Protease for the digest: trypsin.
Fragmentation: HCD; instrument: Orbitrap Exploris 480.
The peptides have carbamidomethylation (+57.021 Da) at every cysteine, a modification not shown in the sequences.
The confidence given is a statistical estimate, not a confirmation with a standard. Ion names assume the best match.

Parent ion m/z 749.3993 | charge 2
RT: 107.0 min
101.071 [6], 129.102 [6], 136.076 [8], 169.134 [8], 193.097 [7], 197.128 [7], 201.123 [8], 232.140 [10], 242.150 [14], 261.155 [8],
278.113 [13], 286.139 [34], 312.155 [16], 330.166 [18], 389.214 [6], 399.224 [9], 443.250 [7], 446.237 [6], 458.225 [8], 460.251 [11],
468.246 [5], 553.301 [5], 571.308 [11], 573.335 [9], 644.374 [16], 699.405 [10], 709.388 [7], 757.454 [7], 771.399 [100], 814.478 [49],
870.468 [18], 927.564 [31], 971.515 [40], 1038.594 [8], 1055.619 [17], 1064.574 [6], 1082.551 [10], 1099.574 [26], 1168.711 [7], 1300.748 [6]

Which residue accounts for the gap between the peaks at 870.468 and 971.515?
The separation is 101.047, consistent with threonine (T) at residue mass 101.048.

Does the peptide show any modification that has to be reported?
No modification to report.

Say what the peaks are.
{"232.140": "y2+", "446.237": "y4+", "771.399": "y7+", "870.468": "y8+", "971.515": "y9+", "1099.574": "y10+", "286.139": "b3+", "399.224": "b4+", "1082.551": "y10-NH3+", "709.388": "b7-H2O+", "169.134": "int VP-CO", "197.128": "int VP", "242.150": "int LQ", "101.071": "imm Q"}

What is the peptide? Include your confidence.
GDLLQTVPLDVDGR [very high, 99%]
Likely also present: ISELQLGLALAQGGK (2+), giving b2+ 201.123, y3+ 261.155, b3+ 330.166, y4+ 389.214, b4+ 443.250, y5+ 460.251, b5+ 571.308, y6+ 573.335, y7+ 644.374, y8+ 757.454, y9+ 814.478, y10+ 927.564, y11+ 1055.619, y12+ 1168.711